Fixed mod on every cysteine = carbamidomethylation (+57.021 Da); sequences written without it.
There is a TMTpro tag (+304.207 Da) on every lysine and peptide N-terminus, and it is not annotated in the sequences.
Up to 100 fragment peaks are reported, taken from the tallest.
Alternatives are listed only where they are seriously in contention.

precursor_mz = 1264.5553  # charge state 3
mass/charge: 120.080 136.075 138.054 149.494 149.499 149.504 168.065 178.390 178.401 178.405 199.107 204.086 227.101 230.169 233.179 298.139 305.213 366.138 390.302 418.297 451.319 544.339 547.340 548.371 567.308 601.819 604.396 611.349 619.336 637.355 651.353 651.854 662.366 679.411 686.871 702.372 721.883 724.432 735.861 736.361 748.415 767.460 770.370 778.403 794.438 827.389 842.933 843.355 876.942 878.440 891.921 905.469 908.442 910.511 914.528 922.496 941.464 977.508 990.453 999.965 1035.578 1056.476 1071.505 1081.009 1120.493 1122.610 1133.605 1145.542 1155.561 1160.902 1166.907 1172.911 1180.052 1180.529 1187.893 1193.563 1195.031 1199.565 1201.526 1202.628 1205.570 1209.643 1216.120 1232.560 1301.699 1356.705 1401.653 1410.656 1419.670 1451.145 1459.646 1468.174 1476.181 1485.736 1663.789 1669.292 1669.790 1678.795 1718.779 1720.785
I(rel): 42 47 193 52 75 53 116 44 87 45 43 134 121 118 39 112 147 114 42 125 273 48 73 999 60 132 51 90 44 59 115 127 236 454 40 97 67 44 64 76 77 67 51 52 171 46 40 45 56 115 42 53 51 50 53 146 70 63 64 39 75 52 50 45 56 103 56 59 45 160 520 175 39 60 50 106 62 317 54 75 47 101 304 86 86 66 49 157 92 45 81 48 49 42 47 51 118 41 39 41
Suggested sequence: LEDSEVRS[Phospho]VAS[Phospho]NQS[Phospho]EMEFSSLQDMPK - confident
Modified residues: phosphorylation on S8, phosphorylation on S11 and phosphorylation on S14
Elemental formula: C137[13C]14H248N35[15N]4O63P3S2
Calculated monoisotopic mass: 3790.6407 Da
Mass error: +0.9 ppm
Matched intensity: 42%
Bond coverage: 16 of 25
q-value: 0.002
Neutral mass: 3790.644 Da
Residues whose order the peaks leave open: S4-E5, S8-A10, S11-E17
Interpreted peaks: 548.37: y2; 679.41: y3; 451.32: y1; 662.37: b3; 794.44: y4; 305.21: cleaved tag; 922.50: y5; 601.82: b8-H3PO4++; 651.85: b9-H3PO4++ iso1; 418.30: b1; 651.35: b9-H3PO4++; 878.44: b5; 1122.61: y7; 1209.64: y8; 1301.70: b9-H3PO4; 736.36: b10++ iso1; 1035.58: y6; 1202.63: b8-H3PO4; 547.34: b2; 1356.71: y9; 735.86: b10++; 977.51: b6; 567.31: b7++; 1133.61: b7; 905.47: y5-NH3; 770.37: b11-H3PO4++; 827.39: b12-H3PO4++; 120.08: imm. F; 390.30: a1; 686.87: b10-H3PO4++

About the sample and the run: Derived from Homo sapiens. Recorded for this sample: extract: phosphopeptide enrichment (Fe-NTA). Enzymatic digestion was performed using trypsin. Measured on Orbitrap Fusion Lumos (HCD).